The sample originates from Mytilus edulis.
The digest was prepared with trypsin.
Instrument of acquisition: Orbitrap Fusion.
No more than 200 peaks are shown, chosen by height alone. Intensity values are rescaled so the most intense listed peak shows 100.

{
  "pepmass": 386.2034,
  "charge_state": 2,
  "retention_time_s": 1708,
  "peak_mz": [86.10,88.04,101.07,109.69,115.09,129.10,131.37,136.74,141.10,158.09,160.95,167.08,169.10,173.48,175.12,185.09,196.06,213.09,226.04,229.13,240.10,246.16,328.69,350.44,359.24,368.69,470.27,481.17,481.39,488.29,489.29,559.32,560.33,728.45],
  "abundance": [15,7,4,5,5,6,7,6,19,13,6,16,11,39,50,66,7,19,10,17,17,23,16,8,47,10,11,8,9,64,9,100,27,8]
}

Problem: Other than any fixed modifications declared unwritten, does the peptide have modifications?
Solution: No, none.

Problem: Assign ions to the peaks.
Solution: y1 +R (175.12); y2 +A (246.16); y3 +L (359.24); y4 +E (488.29); y5 +A (559.32); y6++ +P (328.69); b2 +DP (213.09); y1-NH3 (158.09); y2-NH3 (229.13); y4-H2O (470.27); a1 (88.04); a2 (185.09); int PA-CO (141.10); int PA (169.10); immonium L/I (86.10); y4 isotope (489.29); y5 isotope (560.33)

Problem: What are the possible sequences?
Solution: DPAELAR 0.99

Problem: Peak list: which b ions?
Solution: b2.

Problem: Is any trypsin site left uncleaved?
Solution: None present.

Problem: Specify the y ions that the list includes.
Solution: y1, y2, y3, y4, y5 and y6.

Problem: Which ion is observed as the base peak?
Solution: The peak at m/z 559.32 belongs to y5, i.e. the last 5 residues (AELAR), charge 1+.